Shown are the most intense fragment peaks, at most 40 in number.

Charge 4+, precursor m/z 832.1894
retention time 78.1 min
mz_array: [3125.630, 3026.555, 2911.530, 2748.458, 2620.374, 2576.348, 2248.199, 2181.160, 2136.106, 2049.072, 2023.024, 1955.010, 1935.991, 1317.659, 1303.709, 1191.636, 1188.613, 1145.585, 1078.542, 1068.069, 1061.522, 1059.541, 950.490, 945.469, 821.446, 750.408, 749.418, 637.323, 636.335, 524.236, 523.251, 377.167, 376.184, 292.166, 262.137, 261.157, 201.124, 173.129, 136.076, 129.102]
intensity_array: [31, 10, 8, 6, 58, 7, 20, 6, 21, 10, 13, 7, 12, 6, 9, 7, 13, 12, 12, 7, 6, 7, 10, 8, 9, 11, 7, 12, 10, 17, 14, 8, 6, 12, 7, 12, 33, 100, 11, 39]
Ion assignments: y1-H2O 129.10; imm Y 136.08; a2 173.13; b2 201.12; y2 262.14; int YK 292.17; y3 377.17; y4 524.24; y5 637.32; y6 750.41; y7 821.45; y8 950.49; b18-NH3²⁺ 1059.54; y9-NH3 1061.52; b18²⁺ 1068.07; y9 1078.54; b10 1145.59; y10 1191.64; y16 1955.01; y18 2181.16; b19 2248.20; b22 2576.35; y22 2620.37; y23 2748.46; y24 2911.53; y25 3026.56; y26 3125.63
Plausible peptides:
* SIVDYKPNLDLLEQQHQLIQEALIFDN(+0.98)K - 0.50

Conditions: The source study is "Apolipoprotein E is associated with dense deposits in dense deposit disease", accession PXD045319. Biological source: Homo sapiens. Recorded for this sample: material: laser-microdissected glomeruli (FFPE kidney biopsy). Digestion of the proteins employed trypsin.